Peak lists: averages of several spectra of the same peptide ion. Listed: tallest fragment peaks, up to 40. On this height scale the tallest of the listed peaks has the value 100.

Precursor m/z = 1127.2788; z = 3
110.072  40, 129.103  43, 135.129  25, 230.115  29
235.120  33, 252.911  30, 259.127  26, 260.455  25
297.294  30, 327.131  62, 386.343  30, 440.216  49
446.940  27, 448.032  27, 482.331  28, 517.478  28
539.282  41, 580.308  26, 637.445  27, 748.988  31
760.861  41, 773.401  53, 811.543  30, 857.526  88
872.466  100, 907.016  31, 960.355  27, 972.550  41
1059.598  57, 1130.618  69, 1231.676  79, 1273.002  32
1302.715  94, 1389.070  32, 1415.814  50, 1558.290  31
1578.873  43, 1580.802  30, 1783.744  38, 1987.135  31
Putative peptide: PHPDQVVVPDN(deam)ILQGLQLLATASDGALALISGR (confidence 90%)
PTMs: deamidation on N11
Formula: C149H247N41O48
Protein's organism: Escherichia coli
Stretches of unproven order: P1-H2, P3-V7, P9-L18, G25-R33
Identified fragments: 110.072 [H immonium], 235.120 [b2+], 440.216 [int. PDQV], 539.282 [int. PDQVV], 773.401 [b7+], 857.526 [y9+], 872.466 [b8+], 972.550 [y10+], 1059.598 [y11+], 1130.618 [y12+], 1231.676 [y13+], 1302.715 [y14+], 1415.814 [y15+]

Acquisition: Sample species: Escherichia coli. Ion dissociation was performed by HCD.